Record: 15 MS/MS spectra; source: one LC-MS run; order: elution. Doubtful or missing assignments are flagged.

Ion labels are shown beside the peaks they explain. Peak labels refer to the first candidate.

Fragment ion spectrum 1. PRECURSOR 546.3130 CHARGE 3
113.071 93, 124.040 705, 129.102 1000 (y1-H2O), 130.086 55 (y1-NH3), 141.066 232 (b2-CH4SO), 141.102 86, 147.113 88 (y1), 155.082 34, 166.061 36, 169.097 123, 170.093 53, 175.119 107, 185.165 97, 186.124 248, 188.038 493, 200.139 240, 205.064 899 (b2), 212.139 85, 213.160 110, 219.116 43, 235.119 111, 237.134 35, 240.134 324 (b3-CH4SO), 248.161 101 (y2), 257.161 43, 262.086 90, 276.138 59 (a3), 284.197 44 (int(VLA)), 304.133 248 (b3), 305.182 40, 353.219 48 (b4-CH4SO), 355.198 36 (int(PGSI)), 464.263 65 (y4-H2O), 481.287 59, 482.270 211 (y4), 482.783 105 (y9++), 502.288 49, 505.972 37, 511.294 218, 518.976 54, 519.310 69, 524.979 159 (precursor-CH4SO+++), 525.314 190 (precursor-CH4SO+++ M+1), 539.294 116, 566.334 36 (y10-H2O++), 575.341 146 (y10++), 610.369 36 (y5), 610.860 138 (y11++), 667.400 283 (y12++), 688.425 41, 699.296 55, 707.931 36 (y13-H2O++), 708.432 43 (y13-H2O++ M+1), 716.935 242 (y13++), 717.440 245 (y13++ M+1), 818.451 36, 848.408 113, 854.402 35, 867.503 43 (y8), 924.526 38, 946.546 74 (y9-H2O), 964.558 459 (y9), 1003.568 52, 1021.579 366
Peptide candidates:
1) GM[+15.9949]VLAK[+57.0215]PGSIKPHTK (prob. 25%)
2) GM[+15.9949]VLAKPGSIK[+57.0215]PHTK (prob. 20%)
Neutral mass: 1635.917 Da

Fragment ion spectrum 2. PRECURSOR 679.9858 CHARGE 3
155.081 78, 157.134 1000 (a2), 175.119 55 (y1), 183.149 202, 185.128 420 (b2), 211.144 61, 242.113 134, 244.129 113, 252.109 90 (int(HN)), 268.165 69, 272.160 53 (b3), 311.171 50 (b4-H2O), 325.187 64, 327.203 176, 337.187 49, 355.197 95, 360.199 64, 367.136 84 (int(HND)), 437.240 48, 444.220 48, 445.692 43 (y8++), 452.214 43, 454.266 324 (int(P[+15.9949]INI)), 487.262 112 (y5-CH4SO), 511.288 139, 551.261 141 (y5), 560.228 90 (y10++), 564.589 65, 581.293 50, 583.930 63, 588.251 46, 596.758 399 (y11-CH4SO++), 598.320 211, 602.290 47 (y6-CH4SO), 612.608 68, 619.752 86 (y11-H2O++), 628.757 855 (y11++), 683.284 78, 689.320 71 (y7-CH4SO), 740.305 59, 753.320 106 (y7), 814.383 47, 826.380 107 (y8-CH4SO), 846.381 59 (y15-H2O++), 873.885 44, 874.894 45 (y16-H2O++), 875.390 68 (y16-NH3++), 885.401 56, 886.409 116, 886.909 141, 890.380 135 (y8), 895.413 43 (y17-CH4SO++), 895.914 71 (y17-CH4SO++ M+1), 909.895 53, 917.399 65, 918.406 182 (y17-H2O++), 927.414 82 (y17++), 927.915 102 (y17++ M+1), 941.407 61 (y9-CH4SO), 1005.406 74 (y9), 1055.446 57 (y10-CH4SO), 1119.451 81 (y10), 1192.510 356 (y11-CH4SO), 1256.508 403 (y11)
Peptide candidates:
1) ALSGP[+15.9949]INIHNDHSDTM[+15.9949]GAR (prob. 70%)
Neutral mass: 2036.936 Da

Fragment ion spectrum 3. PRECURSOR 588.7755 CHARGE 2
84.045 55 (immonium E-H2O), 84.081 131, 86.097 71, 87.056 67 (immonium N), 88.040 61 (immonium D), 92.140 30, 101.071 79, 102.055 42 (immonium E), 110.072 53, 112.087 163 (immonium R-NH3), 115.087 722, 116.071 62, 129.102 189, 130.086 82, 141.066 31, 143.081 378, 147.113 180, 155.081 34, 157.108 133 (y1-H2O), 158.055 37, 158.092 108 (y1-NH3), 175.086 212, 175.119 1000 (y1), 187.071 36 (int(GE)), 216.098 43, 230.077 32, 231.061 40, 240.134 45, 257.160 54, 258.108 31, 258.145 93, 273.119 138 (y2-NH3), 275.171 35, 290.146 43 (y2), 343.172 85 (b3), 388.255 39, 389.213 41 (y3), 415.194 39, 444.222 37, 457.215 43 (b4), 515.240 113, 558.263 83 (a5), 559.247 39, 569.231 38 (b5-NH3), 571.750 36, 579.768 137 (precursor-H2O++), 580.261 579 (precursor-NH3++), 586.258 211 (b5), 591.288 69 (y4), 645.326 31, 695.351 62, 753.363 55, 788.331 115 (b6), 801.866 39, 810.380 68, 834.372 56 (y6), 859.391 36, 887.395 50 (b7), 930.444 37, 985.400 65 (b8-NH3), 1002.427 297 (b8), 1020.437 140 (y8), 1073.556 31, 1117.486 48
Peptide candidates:
1) RGENEW[+15.9949]VDR (prob. 90%)
Molecular formula: C48H73N17O18
Theoretical neutral mass: 1175.5319 Da
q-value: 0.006
Source protein: Elongation factor Tu (tuf, B5Y989)
Neutral mass: 1175.536 Da
Residues the ladder does not order: G2-E3

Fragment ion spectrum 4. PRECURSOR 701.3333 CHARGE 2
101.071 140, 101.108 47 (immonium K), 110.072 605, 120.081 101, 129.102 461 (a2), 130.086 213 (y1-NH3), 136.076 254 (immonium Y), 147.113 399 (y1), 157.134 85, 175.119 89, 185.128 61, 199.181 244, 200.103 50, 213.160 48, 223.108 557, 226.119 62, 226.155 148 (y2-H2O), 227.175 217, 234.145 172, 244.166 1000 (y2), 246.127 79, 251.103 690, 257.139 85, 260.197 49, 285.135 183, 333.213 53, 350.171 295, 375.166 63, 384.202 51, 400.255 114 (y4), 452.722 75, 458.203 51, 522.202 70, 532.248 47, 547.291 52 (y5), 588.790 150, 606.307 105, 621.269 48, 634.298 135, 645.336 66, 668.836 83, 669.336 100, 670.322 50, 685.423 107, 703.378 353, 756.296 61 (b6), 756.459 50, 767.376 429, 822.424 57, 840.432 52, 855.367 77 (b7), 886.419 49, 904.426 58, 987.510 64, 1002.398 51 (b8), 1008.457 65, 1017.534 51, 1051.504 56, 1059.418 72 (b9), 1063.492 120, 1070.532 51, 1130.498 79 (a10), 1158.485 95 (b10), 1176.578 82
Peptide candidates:
1) VGYEC[+47.9847]RVM[+15.9949]GVPK (prob. 80%)
Neutral mass: 1400.652 Da

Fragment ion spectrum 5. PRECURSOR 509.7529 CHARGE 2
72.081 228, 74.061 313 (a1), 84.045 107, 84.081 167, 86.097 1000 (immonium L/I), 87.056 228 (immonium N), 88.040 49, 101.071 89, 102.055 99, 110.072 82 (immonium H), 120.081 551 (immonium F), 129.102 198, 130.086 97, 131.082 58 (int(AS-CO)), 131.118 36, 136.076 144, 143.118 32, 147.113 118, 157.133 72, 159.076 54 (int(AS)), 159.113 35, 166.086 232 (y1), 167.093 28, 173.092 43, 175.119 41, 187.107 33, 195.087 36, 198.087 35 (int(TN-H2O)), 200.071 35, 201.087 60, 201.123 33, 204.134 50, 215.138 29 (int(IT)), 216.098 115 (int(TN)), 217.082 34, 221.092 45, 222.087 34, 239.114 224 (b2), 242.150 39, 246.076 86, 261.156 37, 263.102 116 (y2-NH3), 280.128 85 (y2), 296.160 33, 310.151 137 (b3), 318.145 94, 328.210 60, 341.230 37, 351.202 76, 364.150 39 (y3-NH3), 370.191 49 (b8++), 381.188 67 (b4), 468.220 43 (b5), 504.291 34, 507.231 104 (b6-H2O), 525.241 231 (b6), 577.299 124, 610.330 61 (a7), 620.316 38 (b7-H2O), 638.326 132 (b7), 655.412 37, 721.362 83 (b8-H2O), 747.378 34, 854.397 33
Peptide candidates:
1) THAASGITNF (prob. 99%)
Molecular formula: C44H67N13O15
Theoretical neutral mass: 1017.4880 Da
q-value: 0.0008
Source protein: 5,10-methenyltetrahydromethanopterin hydrogenase (hmd, Q50758)
Neutral mass: 1017.491 Da
Residues the ladder does not order: T1-H2

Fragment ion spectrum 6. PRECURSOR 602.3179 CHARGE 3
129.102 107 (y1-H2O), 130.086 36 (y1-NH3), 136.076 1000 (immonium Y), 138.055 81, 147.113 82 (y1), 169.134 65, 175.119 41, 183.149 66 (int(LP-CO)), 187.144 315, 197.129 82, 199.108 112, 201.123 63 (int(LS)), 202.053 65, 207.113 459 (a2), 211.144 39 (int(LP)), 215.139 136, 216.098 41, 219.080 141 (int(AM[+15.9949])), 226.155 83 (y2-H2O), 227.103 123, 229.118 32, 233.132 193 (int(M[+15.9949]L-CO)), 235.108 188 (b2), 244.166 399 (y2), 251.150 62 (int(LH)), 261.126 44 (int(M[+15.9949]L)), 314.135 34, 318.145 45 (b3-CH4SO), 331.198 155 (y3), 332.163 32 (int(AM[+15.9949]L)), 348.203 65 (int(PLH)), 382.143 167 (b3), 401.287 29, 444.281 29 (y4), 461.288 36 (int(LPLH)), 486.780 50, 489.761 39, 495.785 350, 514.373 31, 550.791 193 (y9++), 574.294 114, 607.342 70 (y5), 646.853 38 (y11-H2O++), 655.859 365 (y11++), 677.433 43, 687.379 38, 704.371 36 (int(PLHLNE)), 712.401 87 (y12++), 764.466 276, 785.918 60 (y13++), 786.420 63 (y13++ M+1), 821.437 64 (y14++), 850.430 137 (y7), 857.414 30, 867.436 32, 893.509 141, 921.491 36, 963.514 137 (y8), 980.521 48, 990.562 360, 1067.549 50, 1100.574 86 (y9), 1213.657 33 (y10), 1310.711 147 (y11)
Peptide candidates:
1) YAM[+15.9949]LPLHLNEYLSPK (prob. 75%)
Neutral mass: 1803.932 Da

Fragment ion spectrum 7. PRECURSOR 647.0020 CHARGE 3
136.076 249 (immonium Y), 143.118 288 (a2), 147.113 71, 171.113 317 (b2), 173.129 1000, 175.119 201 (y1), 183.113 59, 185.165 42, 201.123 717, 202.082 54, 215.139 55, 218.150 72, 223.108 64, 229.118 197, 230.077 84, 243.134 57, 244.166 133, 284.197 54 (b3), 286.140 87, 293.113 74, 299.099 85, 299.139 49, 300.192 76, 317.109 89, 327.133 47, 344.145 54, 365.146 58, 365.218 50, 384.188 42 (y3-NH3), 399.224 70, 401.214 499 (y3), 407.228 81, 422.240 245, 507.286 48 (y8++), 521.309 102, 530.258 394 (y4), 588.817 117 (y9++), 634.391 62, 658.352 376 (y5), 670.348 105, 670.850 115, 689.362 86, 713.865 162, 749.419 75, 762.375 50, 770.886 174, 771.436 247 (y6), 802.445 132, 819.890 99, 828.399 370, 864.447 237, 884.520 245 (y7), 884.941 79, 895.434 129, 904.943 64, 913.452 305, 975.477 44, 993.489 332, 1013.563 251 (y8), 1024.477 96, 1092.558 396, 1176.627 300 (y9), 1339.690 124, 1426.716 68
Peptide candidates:
1) LGLEDSFYELLKEPER selected as M+1 (prob. 99%)
Molecular formula: C88H136N20O29
Theoretical neutral mass: 1936.9782 Da
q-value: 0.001
Source protein: Glutamate dehydrogenase (gluD, F4LUC0)
Neutral mass: 1937.984 Da (M+1 peak)
Residues the ladder does not order: L1-G2, E4-F7, P14-E15

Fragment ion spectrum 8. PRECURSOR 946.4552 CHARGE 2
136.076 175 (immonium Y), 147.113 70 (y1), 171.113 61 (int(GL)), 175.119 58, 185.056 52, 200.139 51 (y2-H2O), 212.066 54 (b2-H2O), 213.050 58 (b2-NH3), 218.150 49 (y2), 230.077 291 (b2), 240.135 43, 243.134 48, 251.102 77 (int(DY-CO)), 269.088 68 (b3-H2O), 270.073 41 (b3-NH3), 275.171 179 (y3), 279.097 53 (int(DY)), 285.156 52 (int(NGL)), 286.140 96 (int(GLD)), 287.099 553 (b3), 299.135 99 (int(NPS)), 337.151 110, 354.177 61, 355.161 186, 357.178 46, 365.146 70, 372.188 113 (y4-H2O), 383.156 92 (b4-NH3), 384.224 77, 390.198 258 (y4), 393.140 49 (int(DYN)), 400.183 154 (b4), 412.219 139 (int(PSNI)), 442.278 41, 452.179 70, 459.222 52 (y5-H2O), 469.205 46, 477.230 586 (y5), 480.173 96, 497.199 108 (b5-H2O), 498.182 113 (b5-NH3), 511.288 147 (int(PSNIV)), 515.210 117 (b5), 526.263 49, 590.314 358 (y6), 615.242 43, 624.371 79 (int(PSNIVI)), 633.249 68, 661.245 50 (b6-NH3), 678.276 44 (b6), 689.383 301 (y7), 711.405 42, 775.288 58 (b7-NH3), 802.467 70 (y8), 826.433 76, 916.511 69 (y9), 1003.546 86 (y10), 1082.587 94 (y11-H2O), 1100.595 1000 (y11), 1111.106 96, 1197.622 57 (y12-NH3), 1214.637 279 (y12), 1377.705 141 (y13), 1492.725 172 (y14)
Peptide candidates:
1) DNGLDYNPSNIVISN[+0.9840]GAK (prob. 99%)
Molecular formula: C80H126N22O31
Theoretical neutral mass: 1890.8959 Da
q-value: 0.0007
Source protein: Aminotransferase (Cthe_0755, A3DDG1)
Neutral mass: 1890.896 Da
Residues the ladder does not order: D1-N2

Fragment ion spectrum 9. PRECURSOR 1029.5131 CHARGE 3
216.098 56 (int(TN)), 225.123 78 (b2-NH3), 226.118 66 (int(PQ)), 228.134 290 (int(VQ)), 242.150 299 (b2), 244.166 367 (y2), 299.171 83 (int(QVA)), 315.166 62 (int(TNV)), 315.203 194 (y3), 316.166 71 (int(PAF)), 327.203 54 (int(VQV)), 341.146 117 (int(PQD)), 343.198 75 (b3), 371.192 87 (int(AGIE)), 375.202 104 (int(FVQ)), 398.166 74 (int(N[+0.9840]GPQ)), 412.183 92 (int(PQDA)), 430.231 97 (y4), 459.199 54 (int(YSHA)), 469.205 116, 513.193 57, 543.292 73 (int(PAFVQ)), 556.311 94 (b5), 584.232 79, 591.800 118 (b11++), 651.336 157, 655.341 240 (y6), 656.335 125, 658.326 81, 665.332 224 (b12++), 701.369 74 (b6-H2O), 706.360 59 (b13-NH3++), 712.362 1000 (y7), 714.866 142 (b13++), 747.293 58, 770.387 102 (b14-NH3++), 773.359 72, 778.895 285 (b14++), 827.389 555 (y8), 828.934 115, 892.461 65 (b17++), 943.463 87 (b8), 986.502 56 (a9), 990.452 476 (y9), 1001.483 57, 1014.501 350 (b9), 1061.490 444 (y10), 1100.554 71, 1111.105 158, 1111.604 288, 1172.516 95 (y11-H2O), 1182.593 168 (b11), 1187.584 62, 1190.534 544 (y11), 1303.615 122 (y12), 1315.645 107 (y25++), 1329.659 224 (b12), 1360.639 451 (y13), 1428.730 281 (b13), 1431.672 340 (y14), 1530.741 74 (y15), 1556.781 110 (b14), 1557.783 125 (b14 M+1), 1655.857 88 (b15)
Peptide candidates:
1) LQTNVYSHAPAFVQVAGIEAYN[+0.9840]GPQDAPK (prob. 99%)
Molecular formula: C139H208N36O44
Theoretical neutral mass: 3085.5145 Da
Source protein: Aminotransferase (COPRO5265_1194, B5Y9Q5)
Neutral mass: 3085.517 Da
Residues the ladder does not order: L1-Q2, Y6-H8, P10-A11, P24-Q25, P28-K29

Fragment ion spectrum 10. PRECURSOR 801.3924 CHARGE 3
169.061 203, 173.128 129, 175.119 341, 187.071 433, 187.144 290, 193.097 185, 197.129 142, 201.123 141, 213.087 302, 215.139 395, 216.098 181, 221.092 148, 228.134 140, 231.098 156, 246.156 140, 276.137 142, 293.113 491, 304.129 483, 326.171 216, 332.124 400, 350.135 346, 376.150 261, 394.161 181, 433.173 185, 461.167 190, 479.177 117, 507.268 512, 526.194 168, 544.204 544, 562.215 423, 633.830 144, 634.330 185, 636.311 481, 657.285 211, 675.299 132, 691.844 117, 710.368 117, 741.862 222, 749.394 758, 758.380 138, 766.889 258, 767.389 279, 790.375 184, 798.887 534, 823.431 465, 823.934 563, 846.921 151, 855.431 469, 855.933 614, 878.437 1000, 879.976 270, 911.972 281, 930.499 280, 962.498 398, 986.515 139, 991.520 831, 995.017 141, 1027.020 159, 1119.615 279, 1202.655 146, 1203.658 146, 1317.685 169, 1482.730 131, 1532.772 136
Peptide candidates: not identified
Neutral mass: 2401.155 Da

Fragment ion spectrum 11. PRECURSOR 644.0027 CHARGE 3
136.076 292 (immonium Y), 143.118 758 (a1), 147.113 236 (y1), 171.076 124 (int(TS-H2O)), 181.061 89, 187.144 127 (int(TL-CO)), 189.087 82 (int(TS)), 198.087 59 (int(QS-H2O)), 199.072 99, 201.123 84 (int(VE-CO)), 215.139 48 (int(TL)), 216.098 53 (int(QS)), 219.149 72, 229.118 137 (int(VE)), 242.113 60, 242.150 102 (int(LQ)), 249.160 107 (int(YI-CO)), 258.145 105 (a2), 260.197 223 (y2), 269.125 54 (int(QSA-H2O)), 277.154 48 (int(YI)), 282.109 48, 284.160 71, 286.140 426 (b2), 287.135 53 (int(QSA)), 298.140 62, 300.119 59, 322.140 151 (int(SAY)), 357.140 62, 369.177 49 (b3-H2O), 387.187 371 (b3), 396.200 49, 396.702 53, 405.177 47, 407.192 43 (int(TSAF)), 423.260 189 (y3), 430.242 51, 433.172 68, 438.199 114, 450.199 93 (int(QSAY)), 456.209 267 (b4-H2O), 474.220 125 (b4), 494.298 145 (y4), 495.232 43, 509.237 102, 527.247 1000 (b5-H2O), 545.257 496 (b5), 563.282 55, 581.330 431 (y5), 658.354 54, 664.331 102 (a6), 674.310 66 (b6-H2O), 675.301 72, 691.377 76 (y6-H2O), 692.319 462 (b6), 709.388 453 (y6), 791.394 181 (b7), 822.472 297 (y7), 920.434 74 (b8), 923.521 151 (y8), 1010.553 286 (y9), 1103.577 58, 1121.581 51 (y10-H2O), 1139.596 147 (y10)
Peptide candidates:
1) [+57.0215]-IDTSAFVESTLQSAYIK (prob. 75%)
Neutral mass: 1928.986 Da

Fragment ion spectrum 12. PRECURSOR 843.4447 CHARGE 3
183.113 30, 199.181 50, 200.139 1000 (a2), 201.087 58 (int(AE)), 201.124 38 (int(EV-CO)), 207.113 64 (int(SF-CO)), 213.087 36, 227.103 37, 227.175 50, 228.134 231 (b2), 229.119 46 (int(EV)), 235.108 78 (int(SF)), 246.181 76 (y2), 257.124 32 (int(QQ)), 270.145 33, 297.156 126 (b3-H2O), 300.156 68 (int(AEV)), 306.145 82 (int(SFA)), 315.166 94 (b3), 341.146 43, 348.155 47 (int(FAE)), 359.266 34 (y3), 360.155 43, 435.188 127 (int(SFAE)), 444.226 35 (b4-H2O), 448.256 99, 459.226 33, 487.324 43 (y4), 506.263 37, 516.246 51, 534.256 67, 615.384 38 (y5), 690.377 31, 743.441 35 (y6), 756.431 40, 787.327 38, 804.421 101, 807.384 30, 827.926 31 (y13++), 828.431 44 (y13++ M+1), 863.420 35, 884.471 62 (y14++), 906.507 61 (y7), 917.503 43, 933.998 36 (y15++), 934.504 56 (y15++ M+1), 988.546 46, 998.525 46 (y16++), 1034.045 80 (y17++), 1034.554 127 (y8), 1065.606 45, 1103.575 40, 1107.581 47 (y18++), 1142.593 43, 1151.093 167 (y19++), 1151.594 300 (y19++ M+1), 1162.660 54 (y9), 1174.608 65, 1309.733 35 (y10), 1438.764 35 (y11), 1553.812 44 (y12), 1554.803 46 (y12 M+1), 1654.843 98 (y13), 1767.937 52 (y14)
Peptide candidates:
1) [+57.0215]-AVSFAEVLTDEFKQYQQQIVK (prob. 60%)
Neutral mass: 2527.312 Da

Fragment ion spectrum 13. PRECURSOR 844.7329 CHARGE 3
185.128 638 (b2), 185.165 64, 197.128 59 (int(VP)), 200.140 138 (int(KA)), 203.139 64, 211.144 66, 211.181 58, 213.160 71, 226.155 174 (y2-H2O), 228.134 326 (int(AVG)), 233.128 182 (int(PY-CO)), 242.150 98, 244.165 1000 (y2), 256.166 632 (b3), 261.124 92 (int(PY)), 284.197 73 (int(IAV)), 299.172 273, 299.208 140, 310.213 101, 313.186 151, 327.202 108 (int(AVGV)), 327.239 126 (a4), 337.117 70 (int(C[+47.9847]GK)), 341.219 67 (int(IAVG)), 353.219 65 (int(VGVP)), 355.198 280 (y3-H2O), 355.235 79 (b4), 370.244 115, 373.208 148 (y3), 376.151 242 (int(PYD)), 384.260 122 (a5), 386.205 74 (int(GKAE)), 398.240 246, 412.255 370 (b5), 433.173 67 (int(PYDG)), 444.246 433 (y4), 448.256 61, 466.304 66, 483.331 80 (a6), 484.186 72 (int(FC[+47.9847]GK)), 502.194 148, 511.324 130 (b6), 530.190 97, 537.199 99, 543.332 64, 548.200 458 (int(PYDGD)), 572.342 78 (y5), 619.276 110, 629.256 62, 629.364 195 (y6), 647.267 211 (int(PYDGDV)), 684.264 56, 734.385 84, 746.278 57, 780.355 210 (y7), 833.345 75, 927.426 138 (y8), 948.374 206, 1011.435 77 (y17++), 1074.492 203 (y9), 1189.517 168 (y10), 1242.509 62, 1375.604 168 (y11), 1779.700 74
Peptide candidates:
1) AIAVGVPYDGDVWDFFC[+47.9847]GKAEPK (prob. 90%)
Molecular formula: C116H166N26O36S
Theoretical neutral mass: 2531.1679 Da
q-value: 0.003
Source protein: Iron-containing alcohol dehydrogenase (Cthe_0101, A3DBL3)
Neutral mass: 2531.177 Da
Residues the ladder does not order: A1-I2, P7-V12, P22-K23

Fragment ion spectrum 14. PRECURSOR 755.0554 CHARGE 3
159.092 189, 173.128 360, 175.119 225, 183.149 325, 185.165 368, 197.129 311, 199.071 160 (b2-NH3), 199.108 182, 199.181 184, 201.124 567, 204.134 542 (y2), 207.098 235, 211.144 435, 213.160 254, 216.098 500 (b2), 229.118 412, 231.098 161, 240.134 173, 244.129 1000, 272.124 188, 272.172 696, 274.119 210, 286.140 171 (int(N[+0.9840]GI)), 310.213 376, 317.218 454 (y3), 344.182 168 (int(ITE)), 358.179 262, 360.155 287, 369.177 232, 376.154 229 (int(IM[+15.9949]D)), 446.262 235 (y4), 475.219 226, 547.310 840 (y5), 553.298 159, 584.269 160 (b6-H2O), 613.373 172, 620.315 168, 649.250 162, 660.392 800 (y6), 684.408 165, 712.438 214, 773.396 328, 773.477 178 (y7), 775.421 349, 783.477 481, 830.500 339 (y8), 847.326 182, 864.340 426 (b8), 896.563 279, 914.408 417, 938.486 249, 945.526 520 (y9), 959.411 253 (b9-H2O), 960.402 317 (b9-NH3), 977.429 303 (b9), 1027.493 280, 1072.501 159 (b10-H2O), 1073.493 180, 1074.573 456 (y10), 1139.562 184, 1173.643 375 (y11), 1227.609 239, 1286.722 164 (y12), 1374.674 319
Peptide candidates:
1) TNTN[+0.9840]GIM[+15.9949]DILVEDGIITEIGK (prob. 90%)
Molecular formula: C96H163N23O37S
Theoretical neutral mass: 2262.1301 Da
Source protein: Dihydroorotase (pyrC, A3DE07)
Neutral mass: 2262.144 Da
Residues the ladder does not order: T1-N2, T3-D8, G20-K21

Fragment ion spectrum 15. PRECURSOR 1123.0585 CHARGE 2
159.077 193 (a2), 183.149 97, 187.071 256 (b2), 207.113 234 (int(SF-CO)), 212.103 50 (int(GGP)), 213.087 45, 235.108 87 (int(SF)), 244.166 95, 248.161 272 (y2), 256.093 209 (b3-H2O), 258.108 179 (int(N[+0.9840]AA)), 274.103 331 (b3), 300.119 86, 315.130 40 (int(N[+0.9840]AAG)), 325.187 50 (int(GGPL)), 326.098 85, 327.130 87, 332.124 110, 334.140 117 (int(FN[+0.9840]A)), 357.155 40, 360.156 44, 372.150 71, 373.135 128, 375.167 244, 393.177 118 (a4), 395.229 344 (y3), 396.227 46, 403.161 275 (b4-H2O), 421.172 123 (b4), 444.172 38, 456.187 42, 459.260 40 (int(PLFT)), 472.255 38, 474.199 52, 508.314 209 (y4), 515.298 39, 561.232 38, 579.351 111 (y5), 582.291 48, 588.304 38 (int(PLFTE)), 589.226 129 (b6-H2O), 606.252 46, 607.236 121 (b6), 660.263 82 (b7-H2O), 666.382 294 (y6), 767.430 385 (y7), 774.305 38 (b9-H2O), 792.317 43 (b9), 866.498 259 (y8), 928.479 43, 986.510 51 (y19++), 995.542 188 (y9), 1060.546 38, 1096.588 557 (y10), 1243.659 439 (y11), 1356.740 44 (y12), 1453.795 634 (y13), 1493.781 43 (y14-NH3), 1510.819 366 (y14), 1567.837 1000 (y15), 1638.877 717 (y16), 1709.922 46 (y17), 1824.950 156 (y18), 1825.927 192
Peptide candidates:
1) ADSFN[+0.9840]AAGGPLFTEVTSALFTK (prob. 99%)
Molecular formula: C102H153N23O34
Theoretical neutral mass: 2244.0950 Da
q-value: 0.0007
Source protein: Pyruvate flavodoxin/ferredoxin oxidoreductase domain protein (Cthe_2392, A3DI15)
Neutral mass: 2244.102 Da
Residues the ladder does not order: A1-D2, T21-K22

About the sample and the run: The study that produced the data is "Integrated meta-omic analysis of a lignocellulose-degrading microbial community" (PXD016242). The sample: organism: SEM1b microbial consortium (Ruminiclostridium thermocellum, Coprothermobacter proteolyticus, Methanothermobacter thermautotrophicus and others); material: cells from culture; medium: spruce cellulose medium; time: 38 h. Protease for the digest: trypsin. The spectra come from Q Exactive, and fragmentation was by HCD.